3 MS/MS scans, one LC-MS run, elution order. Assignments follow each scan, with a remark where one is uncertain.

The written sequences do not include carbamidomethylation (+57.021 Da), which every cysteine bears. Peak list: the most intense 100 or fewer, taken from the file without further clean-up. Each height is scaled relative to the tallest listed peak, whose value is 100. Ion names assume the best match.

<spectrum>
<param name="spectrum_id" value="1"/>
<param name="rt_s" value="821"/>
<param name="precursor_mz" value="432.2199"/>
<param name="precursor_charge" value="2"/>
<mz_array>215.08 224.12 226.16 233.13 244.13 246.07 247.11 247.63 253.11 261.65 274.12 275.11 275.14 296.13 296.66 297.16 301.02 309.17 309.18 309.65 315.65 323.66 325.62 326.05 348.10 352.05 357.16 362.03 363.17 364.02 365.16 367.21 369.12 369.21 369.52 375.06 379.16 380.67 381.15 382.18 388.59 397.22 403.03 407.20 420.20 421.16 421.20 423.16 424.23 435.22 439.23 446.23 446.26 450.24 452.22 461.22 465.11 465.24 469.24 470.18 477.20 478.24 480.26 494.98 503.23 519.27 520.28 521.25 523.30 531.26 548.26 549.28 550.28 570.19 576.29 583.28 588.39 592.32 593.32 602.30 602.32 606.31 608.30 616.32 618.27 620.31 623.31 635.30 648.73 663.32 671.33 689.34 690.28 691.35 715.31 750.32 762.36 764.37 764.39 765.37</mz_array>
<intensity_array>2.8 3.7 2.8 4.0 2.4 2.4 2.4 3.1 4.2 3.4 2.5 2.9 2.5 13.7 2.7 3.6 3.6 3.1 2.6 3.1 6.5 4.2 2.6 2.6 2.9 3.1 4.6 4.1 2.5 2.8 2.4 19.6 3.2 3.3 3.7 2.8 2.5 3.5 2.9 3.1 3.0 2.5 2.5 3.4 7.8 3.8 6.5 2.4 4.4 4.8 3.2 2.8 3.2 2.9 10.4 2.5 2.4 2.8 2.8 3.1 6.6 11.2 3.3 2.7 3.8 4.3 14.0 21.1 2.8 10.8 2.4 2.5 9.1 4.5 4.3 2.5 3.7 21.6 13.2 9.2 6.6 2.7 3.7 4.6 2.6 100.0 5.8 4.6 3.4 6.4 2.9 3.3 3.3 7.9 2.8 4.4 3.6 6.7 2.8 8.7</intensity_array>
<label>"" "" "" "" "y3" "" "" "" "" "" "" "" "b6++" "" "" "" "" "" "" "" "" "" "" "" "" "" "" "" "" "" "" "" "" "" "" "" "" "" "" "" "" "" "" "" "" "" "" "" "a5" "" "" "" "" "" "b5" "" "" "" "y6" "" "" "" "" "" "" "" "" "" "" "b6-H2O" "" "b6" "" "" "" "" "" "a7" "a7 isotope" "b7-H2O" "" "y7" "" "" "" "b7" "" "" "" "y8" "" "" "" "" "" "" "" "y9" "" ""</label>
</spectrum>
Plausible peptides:
1. VTGHGPAPAG, 0.99
Calculated mass: 862.4297 Da
Precursor error: -5.2 ppm
Cleavages seen: 7 of 9

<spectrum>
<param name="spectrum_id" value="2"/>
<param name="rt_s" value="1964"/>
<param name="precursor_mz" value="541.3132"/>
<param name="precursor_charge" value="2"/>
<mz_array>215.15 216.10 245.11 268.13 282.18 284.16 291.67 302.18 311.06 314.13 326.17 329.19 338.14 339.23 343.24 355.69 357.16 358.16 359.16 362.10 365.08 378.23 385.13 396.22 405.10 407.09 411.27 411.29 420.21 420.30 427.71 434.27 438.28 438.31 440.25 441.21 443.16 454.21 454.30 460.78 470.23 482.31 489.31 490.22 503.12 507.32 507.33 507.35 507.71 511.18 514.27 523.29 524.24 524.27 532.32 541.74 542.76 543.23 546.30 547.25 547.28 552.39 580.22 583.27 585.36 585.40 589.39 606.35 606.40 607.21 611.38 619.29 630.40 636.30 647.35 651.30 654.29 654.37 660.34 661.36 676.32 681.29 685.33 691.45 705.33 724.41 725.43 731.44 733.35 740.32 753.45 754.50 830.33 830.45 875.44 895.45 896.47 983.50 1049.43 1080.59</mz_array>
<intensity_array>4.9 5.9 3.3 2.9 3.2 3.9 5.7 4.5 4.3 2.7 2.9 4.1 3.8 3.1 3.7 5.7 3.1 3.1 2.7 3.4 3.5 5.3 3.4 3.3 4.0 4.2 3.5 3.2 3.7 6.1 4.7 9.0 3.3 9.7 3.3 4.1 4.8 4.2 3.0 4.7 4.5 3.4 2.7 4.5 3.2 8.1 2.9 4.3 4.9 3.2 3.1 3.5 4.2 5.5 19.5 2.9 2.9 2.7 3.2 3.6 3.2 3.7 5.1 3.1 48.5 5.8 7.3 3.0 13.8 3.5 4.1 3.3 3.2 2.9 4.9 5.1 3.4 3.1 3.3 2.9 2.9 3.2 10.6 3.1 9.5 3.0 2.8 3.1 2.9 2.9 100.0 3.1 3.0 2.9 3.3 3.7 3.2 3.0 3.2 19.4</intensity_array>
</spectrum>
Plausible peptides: none found

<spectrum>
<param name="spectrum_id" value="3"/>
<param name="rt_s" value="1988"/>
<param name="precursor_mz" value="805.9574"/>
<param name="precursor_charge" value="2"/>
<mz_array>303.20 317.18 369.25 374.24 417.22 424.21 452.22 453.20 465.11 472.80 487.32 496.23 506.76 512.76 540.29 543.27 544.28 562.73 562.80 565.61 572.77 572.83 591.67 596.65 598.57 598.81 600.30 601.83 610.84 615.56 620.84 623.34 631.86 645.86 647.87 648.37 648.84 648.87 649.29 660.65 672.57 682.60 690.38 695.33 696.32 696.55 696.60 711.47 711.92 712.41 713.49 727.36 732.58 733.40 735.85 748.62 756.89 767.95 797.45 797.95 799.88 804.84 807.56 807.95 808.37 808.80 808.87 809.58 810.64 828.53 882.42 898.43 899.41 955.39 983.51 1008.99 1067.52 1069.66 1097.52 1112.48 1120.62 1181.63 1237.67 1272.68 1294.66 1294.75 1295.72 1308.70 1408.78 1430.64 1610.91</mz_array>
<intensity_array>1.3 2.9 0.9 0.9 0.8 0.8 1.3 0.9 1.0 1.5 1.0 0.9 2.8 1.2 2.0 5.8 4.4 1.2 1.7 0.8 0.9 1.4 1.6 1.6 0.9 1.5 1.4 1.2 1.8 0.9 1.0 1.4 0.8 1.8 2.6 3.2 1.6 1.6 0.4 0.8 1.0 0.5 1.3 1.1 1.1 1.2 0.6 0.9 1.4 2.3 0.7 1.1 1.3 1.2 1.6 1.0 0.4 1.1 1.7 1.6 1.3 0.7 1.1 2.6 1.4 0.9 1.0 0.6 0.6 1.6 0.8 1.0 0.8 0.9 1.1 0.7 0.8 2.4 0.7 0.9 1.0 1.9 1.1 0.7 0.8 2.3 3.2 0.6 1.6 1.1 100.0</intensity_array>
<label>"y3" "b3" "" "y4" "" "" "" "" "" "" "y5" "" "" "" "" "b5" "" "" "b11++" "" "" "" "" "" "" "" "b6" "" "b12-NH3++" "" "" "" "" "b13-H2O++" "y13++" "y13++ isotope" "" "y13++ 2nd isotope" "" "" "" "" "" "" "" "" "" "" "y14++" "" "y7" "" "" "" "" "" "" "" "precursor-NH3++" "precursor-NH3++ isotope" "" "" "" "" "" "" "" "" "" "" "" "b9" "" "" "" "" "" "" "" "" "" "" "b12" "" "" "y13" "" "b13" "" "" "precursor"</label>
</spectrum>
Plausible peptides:
1. TSKPEGPSNIILAVGK, 0.85
Calculated mass: 1609.9039 Da
Precursor error: -2.3 ppm
Cleavages seen: 8 of 15

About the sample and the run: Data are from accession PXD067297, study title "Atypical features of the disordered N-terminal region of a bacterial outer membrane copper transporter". Sample organism: Caulobacter vibrioides NA1000. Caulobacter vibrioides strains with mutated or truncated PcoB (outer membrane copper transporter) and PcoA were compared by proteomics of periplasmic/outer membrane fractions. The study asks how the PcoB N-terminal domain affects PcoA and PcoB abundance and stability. Experimental condition: strain: NA1000; medium: PYE. Digest: trypsin. Instrument of acquisition: timsTOF Pro.